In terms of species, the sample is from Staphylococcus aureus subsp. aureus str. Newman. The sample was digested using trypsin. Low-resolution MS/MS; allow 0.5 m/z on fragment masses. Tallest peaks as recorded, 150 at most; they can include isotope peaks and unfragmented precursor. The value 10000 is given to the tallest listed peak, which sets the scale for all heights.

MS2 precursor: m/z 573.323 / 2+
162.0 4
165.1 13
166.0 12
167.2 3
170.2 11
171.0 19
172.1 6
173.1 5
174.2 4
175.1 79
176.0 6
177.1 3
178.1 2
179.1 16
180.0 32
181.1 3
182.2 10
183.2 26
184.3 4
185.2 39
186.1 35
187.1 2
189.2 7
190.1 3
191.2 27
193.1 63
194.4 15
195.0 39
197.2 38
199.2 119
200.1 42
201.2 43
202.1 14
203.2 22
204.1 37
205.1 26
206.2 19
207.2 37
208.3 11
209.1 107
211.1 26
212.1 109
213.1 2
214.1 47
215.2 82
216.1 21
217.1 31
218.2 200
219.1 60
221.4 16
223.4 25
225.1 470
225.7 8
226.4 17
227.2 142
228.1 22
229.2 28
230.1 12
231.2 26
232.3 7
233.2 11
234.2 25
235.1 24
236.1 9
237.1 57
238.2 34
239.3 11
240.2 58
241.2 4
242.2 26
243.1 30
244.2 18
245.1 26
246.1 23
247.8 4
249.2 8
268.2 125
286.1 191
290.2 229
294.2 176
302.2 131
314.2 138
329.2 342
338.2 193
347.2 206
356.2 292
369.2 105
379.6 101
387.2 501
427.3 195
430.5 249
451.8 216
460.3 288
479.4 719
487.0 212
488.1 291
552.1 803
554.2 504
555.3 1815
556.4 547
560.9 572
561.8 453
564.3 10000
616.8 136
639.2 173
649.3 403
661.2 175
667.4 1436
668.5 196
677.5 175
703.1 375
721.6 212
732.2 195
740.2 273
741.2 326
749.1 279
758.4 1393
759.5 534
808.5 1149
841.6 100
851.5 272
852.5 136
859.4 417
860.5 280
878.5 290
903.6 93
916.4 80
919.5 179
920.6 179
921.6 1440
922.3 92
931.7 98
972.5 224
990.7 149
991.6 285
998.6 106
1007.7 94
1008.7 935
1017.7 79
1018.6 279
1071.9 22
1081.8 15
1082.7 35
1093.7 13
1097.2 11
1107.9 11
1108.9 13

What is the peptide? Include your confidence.
HSISEIPNIK[Label:13C(6)15N(2)], probability 0.99

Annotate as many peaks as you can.
prec-H2O++: 564.3
y8+: 921.6
b6+: 667.4
y7+: 808.5
y9+: 1008.7
y4+: 479.4
b2+: 225.1
b6-H2O+: 649.3
b8+: 878.5
y6+: 721.6
b6+ M+1: 668.5

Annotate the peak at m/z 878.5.
The peak at m/z 878.5 belongs to b8+, i.e. the first 8 residues (HSISEIPN), charge 1+.

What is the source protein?
DNA mismatch repair protein MutS (mutS, A6QGJ4), residues 355 to 364.

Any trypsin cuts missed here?
The peptide contains none.

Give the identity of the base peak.
The peak at m/z 564.3 comes from prec-H2O++, that is, the whole peptide after loss of water.